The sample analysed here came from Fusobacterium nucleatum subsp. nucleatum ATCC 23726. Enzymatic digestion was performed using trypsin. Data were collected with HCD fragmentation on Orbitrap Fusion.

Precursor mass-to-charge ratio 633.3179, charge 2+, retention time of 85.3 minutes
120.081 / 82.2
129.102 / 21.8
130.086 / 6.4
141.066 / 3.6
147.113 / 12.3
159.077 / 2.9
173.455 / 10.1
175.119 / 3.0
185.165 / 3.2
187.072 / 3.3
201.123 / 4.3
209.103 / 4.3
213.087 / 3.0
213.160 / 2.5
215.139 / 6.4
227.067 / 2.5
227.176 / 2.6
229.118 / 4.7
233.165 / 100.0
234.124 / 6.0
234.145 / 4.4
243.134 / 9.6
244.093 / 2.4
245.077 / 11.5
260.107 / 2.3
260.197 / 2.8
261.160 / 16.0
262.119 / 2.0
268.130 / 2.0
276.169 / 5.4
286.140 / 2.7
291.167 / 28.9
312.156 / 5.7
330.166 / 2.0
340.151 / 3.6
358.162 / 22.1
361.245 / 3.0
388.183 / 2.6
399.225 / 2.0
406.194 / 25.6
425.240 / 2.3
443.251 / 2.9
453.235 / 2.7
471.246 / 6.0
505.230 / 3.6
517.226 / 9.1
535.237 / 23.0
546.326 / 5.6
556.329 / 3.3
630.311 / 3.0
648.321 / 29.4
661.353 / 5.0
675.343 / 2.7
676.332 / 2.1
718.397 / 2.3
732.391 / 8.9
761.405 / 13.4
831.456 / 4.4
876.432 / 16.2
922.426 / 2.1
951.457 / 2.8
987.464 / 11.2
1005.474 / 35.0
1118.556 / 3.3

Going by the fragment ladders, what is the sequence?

The precursor ion (m/z 633.3179, charge 2+) has a neutral mass of 1264.621 Da.

Start at 19.018 (water plus a proton) and follow the y series from the C-terminus:
y1 147.113: +128.095 = K
y2 234.145: +87.032 = S
y3 291.167: +57.022 = G
y4 406.194: +115.027 = D
y5 535.237: +129.043 = E
y6 648.321: +113.084 = L/I
y7 761.405: +113.084 = L/I
y8 876.432: +115.027 = D
y9 1005.474: +129.042 = E
y10 1118.556: +113.082 = L/I
Whole peptide (MH+) minus the last y ion: 147.07 = F

b series (read from the N-terminus; start 1.007, a proton):
b2 261.160: +260.153 = a gap that may be F + L/I (this step gives no order)
b4 505.230: +244.070 = a gap that may be D + E, or M(+15.99) + P (this step gives no order)

The match is the peptide FIEDILEDGSK. Its calculated mass is 1264.619 Da. The steps do not tell L from I, so the letters chosen there are not shown by the ladders.

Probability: 99%
Labelled peaks: a2 = 233.165; Imm-F = 120.081; y9 = 1005.474; y6 = 648.321; y3 = 291.167; y4 = 406.194; y5 = 535.237; internal-IED = 358.162; y1-H2O = 129.102; y8 = 876.432; b2 = 261.160; y7 = 761.405; y1 = 147.113; internal-ED = 245.077; y9-H2O = 987.464; internal-IE = 243.134; y5-H2O = 517.226; y1-NH3 = 130.086; internal-IE-CO = 215.139; internal-IEDI = 471.246; internal-DI = 229.118; y2 = 234.145; internal-DI-CO = 201.123; internal-IED-H2O = 340.151; b4 = 505.230; y10 = 1118.556; y6-H2O = 630.311; internal-IL = 227.176; y4-H2O = 388.183; internal-ED-H2O = 227.067